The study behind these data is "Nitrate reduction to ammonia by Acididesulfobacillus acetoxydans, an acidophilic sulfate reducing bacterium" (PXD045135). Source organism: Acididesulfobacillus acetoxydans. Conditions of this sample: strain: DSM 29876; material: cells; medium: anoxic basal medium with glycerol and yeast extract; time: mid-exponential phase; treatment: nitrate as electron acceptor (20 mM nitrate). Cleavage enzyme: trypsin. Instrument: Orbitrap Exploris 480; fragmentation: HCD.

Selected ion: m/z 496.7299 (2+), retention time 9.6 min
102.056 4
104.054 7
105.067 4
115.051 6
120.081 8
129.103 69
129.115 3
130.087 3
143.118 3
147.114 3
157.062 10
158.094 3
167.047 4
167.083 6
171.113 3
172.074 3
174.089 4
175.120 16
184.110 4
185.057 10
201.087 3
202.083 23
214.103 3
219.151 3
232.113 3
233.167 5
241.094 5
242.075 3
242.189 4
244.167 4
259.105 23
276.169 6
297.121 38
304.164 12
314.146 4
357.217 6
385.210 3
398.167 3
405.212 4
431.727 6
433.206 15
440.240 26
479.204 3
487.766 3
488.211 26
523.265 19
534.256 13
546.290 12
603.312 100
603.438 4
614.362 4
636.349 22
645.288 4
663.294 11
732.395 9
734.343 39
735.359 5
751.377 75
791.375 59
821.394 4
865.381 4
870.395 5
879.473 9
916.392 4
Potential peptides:
#1 SNGMGIEER, probability 99%
PTMs: none; Monoisotopic mass: 991.4393 Da; Bonds covered: 7 of 8; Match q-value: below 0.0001; Precursor neutral mass: 991.445 Da; Order not shown by the fragments: S1-N2
Identified fragments:
102.056 4 Imm-E
104.054 7 Imm-M
105.067 4 ?
115.051 6 ?
120.081 8 ?
129.103 69 ?
129.115 3 Imm-R
130.087 3 ?
143.118 3 int. GI-CO
147.114 3 ?
157.062 10 ?
158.094 3 y1-NH3+
167.047 4 ?
167.083 6 ?
171.113 3 int. GI
172.074 3 int. NG
174.089 4 a2+
175.120 16 y1+
184.110 4 ?
185.057 10 b2-NH3+
201.087 3 ?
202.083 23 b2+
214.103 3 ?
219.151 3 ?
232.113 3 ?
233.167 5 ?
241.094 5 b3-H2O+
242.075 3 b3-NH3+
242.189 4 ?
244.167 4 ?
259.105 23 b3+
276.169 6 ?
297.121 38 ?
304.164 12 y2+
314.146 4 ?
357.217 6 ?
385.210 3 ?
398.167 3 ?
405.212 4 ?
431.727 6 ?
433.206 15 y3+
440.240 26 ?
479.204 3 ?
487.766 3 ?
488.211 26 prec-NH3++
523.265 19 ?
534.256 13 ?
546.290 12 y4+
603.312 100 y5+
603.438 4 ?
614.362 4 ?
636.349 22 ?
645.288 4 ?
663.294 11 ?
732.395 9 ?
734.343 39 ?
735.359 5 ?
751.377 75 ?
791.375 59 y7+
821.394 4 ?
865.381 4 ?
870.395 5 ?
879.473 9 ?
916.392 4 ?
Another precursor seems to contribute: IKDLGYGAR, charge 2, m/z 496.78; its peaks: 242.19 = b2+, 357.22 = b3+, 523.27 = y5+, 636.35 = y6+, 751.38 = y7+, 879.47 = y8+